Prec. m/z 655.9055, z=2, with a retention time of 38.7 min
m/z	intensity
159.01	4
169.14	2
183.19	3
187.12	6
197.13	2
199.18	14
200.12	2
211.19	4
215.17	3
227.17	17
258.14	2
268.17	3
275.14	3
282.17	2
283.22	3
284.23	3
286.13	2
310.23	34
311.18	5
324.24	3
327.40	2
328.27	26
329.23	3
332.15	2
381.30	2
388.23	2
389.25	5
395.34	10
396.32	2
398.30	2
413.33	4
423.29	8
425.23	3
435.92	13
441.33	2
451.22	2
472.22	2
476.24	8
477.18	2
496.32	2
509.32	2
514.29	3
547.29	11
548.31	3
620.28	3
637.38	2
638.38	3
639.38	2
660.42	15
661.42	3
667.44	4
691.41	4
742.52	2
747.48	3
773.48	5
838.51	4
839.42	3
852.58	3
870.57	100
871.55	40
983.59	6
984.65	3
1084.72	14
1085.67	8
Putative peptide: LLTIPIIASGGAGK, probability 99%
PTMs: none | Calculated mass: 1309.7969 Da | Intensity explained: 76% | Residues whose order the peaks leave open: A12-K14
Fragment annotation: 187.12 y2-NH3, 199.18 a2, 227.17 b2, 258.14 y3-NH3, 275.14 y3, 310.23 b3-H2O, 328.27 b3, 332.15 y4, 389.25 y5, 413.33 a4, 423.29 b4-H2O, 435.92 y10++, 441.33 b4, 476.24 y6, 477.18 y6 13C, 547.29 y7, 548.31 y7 13C, 660.42 y8, 661.42 y8 13C, 773.48 y9, 852.58 y10-H2O, 870.57 y10, 871.55 y10 13C, 983.59 y11, 984.65 y11 13C, 1084.72 y12, 1085.67 y12 13C

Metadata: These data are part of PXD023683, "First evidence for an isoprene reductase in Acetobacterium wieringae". Recorded for this sample: organism: enrichment culture (Acetobacterium wieringae and Comamonas sp.); material: cells; medium: H2/bicarbonate minimal medium; treatment: no isoprene; time: 10 days. Peptides were generated by digestion with trypsin. Tandem mass spectra were obtained on Orbitrap Fusion Lumos by means of HCD fragmentation. The fragment scans are low resolution (about ±0.5 m/z).